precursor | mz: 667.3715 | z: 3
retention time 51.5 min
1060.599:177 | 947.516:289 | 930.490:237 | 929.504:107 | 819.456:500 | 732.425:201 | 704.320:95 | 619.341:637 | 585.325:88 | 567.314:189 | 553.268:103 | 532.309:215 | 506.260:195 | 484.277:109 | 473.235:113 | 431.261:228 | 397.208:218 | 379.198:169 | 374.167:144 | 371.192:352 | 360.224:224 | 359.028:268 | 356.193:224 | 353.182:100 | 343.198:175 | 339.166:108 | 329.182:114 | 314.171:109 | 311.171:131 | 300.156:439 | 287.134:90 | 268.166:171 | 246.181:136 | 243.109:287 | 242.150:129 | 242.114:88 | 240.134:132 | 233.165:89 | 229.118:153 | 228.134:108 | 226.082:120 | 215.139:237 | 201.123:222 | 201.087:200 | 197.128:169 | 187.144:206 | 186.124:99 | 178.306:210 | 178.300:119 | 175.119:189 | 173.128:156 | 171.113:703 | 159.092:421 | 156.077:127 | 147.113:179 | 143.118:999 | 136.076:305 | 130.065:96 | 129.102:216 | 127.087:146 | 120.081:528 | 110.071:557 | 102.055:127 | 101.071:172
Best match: AVEALTLNQLQSLSTANVK
How sure: 0.99
Modified residues: none
Elemental formula: C86H150N24O30
Precursor mass error: -1.1 ppm
Backbone bonds with an ion: 15 of 18
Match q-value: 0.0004
Measured neutral mass: 1999.093 Da
Labelled peaks:
- imm. Q, 101.071
- imm. E, 102.055
- y1-H2O, 129.102
- a2, 143.118
- y1, 147.113
- b2, 171.113
- int(SL-CO), 173.128
- int(LT-CO), 187.144
- int(LT-H2O), 197.128
- int(EA), 201.087
- int(SL), 201.123
- int(LT), 215.139
- int(LN), 228.134
- int(VE), 229.118
- int(QL), 242.150
- int(NQ), 243.109
- y2, 246.181
- int(TAN), 287.134
- b3, 300.156
- int(TLN-H2O), 311.171
- int(EAL), 314.171
- int(TLN), 329.182
- y3-NH3, 343.198
- b4-H2O, 353.182
- int(LNQ), 356.193
- y3, 360.224
- b4, 371.192
- int(STAN), 374.167
- y4, 431.261
- b5, 484.277
- y5, 532.309
- b6-H2O, 567.314
- b6, 585.325
- y6, 619.341
- y7, 732.425
- y8, 819.456
- y9-H2O, 929.504
- y9-NH3, 930.490
- y9, 947.516
- y10, 1060.599

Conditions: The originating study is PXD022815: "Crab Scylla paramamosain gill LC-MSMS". Species of origin: Scylla paramamosain. Proteins were digested with trypsin. Fragmentation was carried out by HCD, with Orbitrap Fusion Lumos as the instrument.